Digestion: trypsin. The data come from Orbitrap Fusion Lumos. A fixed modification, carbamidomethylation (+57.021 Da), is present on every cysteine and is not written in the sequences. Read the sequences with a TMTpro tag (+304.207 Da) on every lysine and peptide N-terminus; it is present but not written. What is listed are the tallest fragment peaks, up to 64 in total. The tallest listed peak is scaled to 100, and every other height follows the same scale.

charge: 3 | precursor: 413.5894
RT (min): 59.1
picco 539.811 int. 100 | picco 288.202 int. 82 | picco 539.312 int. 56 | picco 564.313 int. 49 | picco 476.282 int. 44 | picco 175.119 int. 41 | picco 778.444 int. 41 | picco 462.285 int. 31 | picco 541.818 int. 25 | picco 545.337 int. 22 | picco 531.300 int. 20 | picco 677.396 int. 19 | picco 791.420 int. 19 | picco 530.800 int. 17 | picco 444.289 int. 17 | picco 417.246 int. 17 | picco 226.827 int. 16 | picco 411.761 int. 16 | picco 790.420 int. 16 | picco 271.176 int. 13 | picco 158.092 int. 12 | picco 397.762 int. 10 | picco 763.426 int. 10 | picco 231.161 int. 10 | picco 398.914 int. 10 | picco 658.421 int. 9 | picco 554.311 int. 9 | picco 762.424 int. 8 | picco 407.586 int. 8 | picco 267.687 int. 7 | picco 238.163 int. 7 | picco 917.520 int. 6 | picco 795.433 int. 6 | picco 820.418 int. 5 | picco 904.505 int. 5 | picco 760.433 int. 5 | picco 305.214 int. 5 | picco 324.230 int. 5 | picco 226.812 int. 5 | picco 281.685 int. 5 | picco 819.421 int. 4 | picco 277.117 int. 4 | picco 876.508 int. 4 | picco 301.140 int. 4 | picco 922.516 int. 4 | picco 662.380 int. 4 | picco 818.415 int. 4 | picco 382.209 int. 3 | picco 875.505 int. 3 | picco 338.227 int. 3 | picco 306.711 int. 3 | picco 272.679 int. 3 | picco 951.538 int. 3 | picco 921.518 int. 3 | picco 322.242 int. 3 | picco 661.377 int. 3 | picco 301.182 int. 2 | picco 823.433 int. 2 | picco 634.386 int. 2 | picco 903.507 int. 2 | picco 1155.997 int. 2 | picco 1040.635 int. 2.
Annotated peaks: 175.12: y1; 288.20: y2; 417.25: y3; 564.31: y4; 677.40: y5; 778.44: y6; 231.16: b1^2; 281.69: b2^2; 338.23: b3^2; 411.76: b4^2; 476.28: b5^2; 158.09: y1-NH3; 271.18: y2-NH3; 760.43: y6-H2O; 545.34: b2-NH3; 272.68: b2-H2O^2; 658.42: b3-NH3; 407.59: prec-H2O^3; 277.12: int(FE); 305.21: whole tag
Likeliest peptide: RTIFELR
Match probability: 99%
Elemental formula: C50[13C]7H96N14[15N]2O14; Calculated monoisotopic mass: 1237.7467 Da; Mass error: -0.3 ppm; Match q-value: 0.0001; Precursor neutral mass: 1237.746 Da; Order taken from the database: none